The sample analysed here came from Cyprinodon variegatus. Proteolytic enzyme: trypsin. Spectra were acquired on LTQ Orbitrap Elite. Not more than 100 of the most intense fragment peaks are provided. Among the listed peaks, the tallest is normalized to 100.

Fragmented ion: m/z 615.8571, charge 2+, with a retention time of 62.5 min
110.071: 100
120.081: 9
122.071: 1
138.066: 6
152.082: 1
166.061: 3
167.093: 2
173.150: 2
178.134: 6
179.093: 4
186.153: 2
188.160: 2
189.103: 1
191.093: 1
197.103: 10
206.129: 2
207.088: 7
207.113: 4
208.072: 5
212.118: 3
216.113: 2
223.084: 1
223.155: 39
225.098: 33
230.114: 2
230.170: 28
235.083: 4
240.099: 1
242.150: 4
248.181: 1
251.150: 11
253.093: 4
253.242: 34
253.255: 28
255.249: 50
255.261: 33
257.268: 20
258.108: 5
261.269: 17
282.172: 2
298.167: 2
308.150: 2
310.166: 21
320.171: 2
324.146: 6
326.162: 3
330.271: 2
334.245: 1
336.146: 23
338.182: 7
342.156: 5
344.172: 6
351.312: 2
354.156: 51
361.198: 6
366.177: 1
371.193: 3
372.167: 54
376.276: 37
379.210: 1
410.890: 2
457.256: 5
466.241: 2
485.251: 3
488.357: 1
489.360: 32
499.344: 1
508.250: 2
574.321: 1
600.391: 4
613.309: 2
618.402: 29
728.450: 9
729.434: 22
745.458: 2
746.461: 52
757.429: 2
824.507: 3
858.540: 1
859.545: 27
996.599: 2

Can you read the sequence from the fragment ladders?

The precursor at m/z 615.8571 with charge 2+ has a neutral mass of 1229.700 Da.

Start at 19.018 (water plus a proton) and follow the y series from the C-terminus:
y1 376.276: +357.258 = K(+229.16)
y2 489.360: +113.084 = L/I
y3 618.402: +129.042 = E
y4 746.461: +128.059 = Q
y5 859.545: +113.084 = L/I
y6 996.599: +137.054 = H
Going from the last y ion to the whole peptide (MH+): 234.11 = a gap (could be A + Y, or F + S, or H + P, in either order)

b series read N-terminus first; origin at a proton (1.007):
b? 372.167: +371.160 = a gap, left open
b? 485.251: +113.084 = L/I
b? 613.309: +128.058 = Q
Remainder from the last b ion to MH+ minus water: 599.39 = a gap, left open

These steps get as far as {234.11}HLQELK[+229.1629], leaving the gaps open. Mass does not tell L from I, so L stands for either.

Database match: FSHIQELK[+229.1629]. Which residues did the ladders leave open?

The gap of 234.11 is FS, calculated 234.100.
Whole peptide: calculated 1229.697 Da, measured 1229.700.

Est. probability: 99%
Matched peaks:
m/z 110.071: imm H
m/z 372.167: b3
m/z 746.461: y4
m/z 354.156: b3-H2O
m/z 223.155: internal-HI-CO
m/z 376.276: y1
m/z 225.098: internal-SH
m/z 489.360: y2
m/z 618.402: y3
m/z 230.170: whole tag
m/z 859.545: y5
m/z 729.434: y4-NH3
m/z 251.150: internal-HI
m/z 197.103: internal-SH-CO
m/z 120.081: imm F
m/z 728.450: y4-H2O
m/z 207.088: internal-SH-H2O
m/z 338.182: internal-SHI
m/z 344.172: a3
m/z 258.108: internal-QE
m/z 457.256: a4
m/z 242.150: internal-IQ
m/z 600.391: y3-H2O
m/z 207.113: a2
m/z 371.193: internal-IQE
m/z 485.251: b4
m/z 996.599: y6
m/z 320.171: internal-SHI-H2O
m/z 230.114: internal-QE-CO
m/z 466.241: internal-SHIQ
m/z 508.250: internal-HIQE
m/z 613.309: b5
m/z 379.210: internal-HIQ
m/z 240.099: internal-QE-H2O